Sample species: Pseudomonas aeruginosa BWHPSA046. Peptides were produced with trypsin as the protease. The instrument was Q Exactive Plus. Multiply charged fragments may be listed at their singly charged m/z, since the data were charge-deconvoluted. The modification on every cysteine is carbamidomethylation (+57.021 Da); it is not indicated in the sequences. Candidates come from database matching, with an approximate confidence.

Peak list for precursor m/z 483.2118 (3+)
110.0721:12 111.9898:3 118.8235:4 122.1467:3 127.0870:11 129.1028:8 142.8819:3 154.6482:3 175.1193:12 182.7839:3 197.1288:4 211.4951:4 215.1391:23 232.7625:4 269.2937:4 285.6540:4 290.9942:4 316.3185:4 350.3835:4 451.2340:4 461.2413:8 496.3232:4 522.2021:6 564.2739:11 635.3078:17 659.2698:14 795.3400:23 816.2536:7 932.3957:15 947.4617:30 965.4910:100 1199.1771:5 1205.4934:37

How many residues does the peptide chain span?
A total of 13 residues.

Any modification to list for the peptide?
Negative.

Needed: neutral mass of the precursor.
Computed: 1446.614 Da. Method: (m/z − 1.00728) × 3.

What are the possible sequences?
1. LESGEHCASTSNR (prob. 99%)

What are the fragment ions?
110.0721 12 imm(H)
111.9898 3 unassigned
118.8235 4 unassigned
122.1467 3 unassigned
127.0870 11 unassigned
129.1028 8 unassigned
142.8819 3 unassigned
154.6482 3 unassigned
175.1193 12 y1
182.7839 3 unassigned
197.1288 4 unassigned
211.4951 4 unassigned
215.1391 23 a2
232.7625 4 unassigned
269.2937 4 unassigned
285.6540 4 unassigned
290.9942 4 unassigned
316.3185 4 unassigned
350.3835 4 unassigned
451.2340 4 unassigned
461.2413 8 unassigned
496.3232 4 unassigned
522.2021 6 unassigned
564.2739 11 y5
635.3078 17 y6
659.2698 14 y12-NH3++
795.3400 23 y7
816.2536 7 unassigned
932.3957 15 y8
947.4617 30 unassigned
965.4910 100 unassigned
1199.1771 5 unassigned
1205.4934 37 y11

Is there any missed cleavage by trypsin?
No, none.